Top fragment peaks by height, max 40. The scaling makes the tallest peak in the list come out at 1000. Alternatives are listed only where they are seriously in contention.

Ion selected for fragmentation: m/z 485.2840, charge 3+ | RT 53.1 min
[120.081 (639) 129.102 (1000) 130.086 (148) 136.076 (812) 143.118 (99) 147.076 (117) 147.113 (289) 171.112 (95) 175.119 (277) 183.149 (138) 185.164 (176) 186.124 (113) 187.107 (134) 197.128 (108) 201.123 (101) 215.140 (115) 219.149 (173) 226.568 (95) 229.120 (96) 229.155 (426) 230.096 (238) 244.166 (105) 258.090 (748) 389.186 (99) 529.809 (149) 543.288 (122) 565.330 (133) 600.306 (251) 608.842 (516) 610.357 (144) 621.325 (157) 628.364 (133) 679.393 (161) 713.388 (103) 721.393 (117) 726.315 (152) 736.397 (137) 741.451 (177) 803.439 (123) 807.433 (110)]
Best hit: KGEIISILGPNGAGK
Match confidence: probable, 90%
Modified residues: none
Calculated mass: 1452.8300 Da
Error: +0.1 ppm
Matched intensity: 29%
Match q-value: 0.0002
Protein: ABC-type multidrug transport system, ATPase component (Ferpe_0958, H9UC25)
Residues: 32-46
Stretches of unproven order: K1-G2, E3-S6, P10-G14
Ions assigned:
[120.081 (639)[?] 129.102 (1000)[y1-H2O] 130.086 (148)[y1-NH3] 136.076 (812)[?] 143.118 (99)[?] 147.076 (117)[?] 147.113 (289)[y1] 171.112 (95)[?] 175.119 (277)[?] 183.149 (138)[?] 185.164 (176)[?] 186.124 (113)[b2] 187.107 (134)[y2-NH3] 197.128 (108)[?] 201.123 (101)[?] 215.140 (115)[?] 219.149 (173)[?] 226.568 (95)[?] 229.120 (96)[?] 229.155 (426)[?] 230.096 (238)[?] 244.166 (105)[?] 258.090 (748)[?] 389.186 (99)[?] 529.809 (149)[?] 543.288 (122)[y6] 565.330 (133)[?] 600.306 (251)[y7] 608.842 (516)[?] 610.357 (144)[b6-H2O] 621.325 (157)[?] 628.364 (133)[b6] 679.393 (161)[?] 713.388 (103)[y8] 721.393 (117)[?] 726.315 (152)[?] 736.397 (137)[?] 741.451 (177)[b7] 803.439 (123)[?] 807.433 (110)[?]]

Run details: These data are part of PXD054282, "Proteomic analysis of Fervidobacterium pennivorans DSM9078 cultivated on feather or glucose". Species: Fervidobacterium pennivorans DSM 9078. Sample conditions: strain: DSM 9078; genome: CP003260. Enzyme used for proteolysis: trypsin. Instrument used: Orbitrap Exploris 480.